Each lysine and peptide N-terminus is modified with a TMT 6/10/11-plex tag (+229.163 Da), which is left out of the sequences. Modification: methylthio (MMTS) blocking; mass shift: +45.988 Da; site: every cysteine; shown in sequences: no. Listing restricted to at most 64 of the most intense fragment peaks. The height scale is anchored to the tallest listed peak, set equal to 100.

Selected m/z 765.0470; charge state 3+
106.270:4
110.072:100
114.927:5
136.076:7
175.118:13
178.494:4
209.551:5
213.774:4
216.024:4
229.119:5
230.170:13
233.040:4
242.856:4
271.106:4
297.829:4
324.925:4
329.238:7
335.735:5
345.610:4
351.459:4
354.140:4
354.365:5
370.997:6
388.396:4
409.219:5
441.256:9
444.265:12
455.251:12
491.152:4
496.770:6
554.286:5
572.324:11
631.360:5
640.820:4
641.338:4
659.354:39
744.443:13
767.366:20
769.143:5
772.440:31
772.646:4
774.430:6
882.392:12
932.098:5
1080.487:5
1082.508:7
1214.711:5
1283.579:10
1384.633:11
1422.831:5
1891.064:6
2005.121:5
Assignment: VDQSLHTNSSLDAASEYAR (99%)
Modified residues: only the fixed ones; Formula: C93[13C]4H154N27[15N]O36; Mass error: +0.3 ppm; Backbone bonds with an ion: 12 of 18; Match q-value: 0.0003; Protein match: Neurolysin, mitochondrial (NLN, P42675); Location: 584-602; Taxon: Oryctolagus cuniculus
Ions assigned: 110.072 is H immonium; 136.076 is Y immonium; 175.118 is y1; 229.119 is internal LD; 230.170 is tag ion; 329.238 is b1; 409.219 is y3; 444.265 is b2; 455.251 is b6^2; 496.770 is b7-H2O^2; 554.286 is b8-NH3^2; 572.324 is b3; 631.360 is a4; 640.820 is b10-H2O^2; 641.338 is b4-H2O; 659.354 is b4; 744.443 is a5; 767.366 is y7; 772.440 is b5; 882.392 is y8; 1082.508 is y10; 1283.579 is y12; 1384.633 is y13

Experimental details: The sample under study is from Oryctolagus cuniculus. Sample details: strain: New Zealand White; material: left ventricular myocardium; tmt channels: daunorubicin-treated and saline control, 3 animals each. Digestion enzyme: trypsin. Instrument and fragmentation method: Q Exactive, HCD.